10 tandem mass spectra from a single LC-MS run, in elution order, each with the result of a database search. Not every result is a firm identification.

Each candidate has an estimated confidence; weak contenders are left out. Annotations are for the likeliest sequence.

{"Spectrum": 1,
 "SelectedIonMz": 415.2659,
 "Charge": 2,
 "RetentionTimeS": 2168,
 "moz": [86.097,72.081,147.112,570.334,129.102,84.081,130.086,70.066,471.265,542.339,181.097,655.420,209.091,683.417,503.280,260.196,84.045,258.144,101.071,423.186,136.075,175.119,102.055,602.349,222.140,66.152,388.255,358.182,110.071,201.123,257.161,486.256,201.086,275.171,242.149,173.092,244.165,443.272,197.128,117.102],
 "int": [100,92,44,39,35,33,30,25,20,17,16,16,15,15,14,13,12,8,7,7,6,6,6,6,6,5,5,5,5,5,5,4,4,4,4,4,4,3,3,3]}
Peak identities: immonium V = 72.081 | immonium K-NH3 = 84.081 | immonium L/I = 86.097 | y(1)-H2O = 129.102 | y(1)-NH3 = 130.086 | y(1) = 147.112 | int. SL = 201.123 | y(2) = 260.196 | b(3) = 358.182 | a(4) = 443.272 | b(4) = 471.265 | a(5) = 542.339 | b(5) = 570.334 | a(6) = 655.420 | b(6) = 683.417
Peptide call: RNSLVLK (prob. 60%)
Neutral mass: 828.517 Da

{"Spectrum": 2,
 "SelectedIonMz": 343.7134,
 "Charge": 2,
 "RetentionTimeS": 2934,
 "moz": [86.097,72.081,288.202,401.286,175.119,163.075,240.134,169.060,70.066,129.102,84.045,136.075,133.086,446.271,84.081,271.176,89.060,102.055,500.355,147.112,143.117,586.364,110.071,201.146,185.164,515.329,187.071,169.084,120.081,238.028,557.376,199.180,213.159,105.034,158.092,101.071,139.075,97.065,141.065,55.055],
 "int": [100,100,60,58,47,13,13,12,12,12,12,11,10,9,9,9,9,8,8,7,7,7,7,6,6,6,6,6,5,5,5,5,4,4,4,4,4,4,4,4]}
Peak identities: -
Peptide call: no reliable match
Neutral mass: 685.412 Da

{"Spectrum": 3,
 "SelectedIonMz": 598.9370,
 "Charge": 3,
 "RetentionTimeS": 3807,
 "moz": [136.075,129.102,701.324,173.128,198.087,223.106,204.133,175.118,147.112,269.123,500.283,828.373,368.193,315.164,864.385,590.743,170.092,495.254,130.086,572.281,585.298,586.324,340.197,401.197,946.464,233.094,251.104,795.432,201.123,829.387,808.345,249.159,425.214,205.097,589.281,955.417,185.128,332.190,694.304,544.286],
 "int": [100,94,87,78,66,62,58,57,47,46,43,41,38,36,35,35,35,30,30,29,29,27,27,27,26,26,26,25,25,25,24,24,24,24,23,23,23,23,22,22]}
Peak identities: -
Peptide call: unassigned
Neutral mass: 1793.789 Da

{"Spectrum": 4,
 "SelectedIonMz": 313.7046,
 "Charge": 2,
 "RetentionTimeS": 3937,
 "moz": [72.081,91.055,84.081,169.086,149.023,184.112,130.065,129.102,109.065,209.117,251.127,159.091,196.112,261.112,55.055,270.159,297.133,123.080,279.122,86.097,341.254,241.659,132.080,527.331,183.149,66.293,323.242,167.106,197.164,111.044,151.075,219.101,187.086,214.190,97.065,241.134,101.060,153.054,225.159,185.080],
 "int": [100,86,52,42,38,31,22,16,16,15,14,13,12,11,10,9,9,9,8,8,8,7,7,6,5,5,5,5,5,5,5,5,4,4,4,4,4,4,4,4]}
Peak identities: -
Peptide call: unassigned
Neutral mass: 625.395 Da

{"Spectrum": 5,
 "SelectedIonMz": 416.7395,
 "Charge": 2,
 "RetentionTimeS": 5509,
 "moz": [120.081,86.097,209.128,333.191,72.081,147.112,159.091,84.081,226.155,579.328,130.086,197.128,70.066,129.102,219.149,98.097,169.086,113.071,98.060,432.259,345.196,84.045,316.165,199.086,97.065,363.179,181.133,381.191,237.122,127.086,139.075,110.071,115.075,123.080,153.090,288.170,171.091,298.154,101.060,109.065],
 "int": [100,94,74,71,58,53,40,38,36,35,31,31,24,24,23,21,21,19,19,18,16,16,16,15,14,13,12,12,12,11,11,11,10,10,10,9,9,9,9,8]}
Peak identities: -
Peptide call: no confident match
Neutral mass: 831.464 Da

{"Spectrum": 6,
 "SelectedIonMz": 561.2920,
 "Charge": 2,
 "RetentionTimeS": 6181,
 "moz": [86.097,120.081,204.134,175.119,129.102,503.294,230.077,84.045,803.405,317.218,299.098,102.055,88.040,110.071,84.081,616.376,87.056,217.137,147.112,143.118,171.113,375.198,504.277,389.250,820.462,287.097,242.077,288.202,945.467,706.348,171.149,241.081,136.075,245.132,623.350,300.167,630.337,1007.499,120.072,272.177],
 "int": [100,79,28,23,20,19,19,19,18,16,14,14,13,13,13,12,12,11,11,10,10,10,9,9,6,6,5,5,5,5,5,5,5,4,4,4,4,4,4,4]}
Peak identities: -
Peptide call: no reliable match
Neutral mass: 1120.569 Da

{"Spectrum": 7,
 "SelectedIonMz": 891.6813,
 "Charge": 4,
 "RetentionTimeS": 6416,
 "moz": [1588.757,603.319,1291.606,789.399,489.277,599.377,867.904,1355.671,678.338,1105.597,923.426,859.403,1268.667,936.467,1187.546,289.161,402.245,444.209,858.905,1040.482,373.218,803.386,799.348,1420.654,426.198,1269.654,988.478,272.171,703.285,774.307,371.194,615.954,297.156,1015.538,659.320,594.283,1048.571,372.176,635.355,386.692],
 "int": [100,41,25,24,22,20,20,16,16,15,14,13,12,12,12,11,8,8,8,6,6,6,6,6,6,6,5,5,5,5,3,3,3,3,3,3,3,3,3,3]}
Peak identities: -
Peptide call: unknown
Neutral mass: 3562.696 Da

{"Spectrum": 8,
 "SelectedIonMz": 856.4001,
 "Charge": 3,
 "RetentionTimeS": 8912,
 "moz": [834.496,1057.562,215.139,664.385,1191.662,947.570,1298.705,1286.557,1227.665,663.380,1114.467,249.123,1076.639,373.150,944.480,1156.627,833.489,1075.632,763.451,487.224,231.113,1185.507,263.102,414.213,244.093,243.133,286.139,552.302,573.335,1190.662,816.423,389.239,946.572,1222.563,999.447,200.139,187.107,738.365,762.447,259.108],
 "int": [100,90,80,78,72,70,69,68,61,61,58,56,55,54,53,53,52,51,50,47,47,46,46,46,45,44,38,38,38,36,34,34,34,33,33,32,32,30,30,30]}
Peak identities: -
Peptide call: not identified
Neutral mass: 2566.178 Da

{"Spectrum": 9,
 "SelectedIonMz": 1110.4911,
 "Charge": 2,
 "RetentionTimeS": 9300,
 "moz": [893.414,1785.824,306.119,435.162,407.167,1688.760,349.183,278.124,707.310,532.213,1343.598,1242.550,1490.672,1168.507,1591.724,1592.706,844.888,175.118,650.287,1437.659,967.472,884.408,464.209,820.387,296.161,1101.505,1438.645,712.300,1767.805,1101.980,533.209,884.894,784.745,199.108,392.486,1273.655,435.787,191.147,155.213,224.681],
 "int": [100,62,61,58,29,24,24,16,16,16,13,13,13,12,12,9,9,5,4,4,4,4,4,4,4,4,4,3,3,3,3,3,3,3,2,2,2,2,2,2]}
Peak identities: -
Peptide call: unassigned
Neutral mass: 2218.968 Da

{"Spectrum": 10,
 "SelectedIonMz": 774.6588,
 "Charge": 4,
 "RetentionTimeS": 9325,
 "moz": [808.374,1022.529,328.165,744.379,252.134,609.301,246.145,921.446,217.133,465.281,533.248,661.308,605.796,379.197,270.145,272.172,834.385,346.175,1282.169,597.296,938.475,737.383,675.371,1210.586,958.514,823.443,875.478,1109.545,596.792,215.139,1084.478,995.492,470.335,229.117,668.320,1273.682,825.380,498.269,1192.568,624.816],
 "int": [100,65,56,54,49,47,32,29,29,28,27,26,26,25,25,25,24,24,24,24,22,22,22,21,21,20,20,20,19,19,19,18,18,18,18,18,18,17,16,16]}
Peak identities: -
Peptide call: unknown
Neutral mass: 3094.606 Da

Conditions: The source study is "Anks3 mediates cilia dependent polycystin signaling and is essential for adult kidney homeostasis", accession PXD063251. Source species: Mus musculus. Sample details: strain: Pkd1 flox/flox; Pax8rtTA; TetOCre; material: primary kidney cell culture; extract: anti-Anks3 immunoprecipitate, 75 kDa gel band. The digesting enzyme was trypsin. What were the spectra measured on? Q Exactive Plus.